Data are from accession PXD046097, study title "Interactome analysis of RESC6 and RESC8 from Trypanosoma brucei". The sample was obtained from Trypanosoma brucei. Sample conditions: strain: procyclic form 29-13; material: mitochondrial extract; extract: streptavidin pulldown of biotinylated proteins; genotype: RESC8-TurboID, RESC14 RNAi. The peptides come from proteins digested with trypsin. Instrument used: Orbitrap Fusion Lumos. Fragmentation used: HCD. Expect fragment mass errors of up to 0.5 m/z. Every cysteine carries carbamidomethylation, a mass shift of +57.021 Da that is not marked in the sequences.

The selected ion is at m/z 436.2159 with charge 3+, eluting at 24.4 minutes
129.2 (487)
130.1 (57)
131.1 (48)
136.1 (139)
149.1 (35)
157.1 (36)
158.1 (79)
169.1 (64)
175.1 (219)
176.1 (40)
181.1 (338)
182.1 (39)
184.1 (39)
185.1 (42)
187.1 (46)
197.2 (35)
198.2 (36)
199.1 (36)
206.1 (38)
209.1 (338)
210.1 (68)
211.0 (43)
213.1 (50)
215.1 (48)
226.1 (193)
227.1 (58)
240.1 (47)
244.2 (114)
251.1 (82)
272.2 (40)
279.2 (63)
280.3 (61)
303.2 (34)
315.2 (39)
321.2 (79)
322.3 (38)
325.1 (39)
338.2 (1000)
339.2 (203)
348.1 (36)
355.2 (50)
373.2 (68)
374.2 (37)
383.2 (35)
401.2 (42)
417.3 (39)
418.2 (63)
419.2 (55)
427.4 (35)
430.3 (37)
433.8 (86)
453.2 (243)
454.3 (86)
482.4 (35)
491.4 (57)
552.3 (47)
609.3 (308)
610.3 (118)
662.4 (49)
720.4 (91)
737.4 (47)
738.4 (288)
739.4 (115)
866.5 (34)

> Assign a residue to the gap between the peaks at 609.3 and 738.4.
The match is glutamate (E): gap 129.1, residue mass 129.0.

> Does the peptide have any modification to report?
No modification to report.

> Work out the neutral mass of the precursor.
With 1.00728 as the proton mass, (m/z − 1.00728) × 3 = 1305.626 Da.

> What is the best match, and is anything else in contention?
EPVDKEGVDYR
Confidence: 99%

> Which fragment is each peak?
Y immonium 136.1; y1-H2O 157.1; y1-NH3 158.1; y1 175.1; b2-H2O 209.1; y2-NH3 321.2; y2 338.2; y7++ 433.8; y3 453.2; y3 M+1 454.3; y8++ 491.4; y4 552.3; y5 609.3; y5 M+1 610.3; y6-H2O 720.4; b7-H2O 737.4; y6 738.4; y6 M+1 739.4; y7 866.5

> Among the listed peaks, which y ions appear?
y1, y2, y3, y4, y5, y6, y7 and y8.

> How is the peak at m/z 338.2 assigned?
The peak at m/z 338.2 is y2: the last 2 residues (YR), charge 1+.

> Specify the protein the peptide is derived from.
Complex 1 LYR protein domain-containing protein (Tb10.61.1790, Q388C0), residues 140 to 150.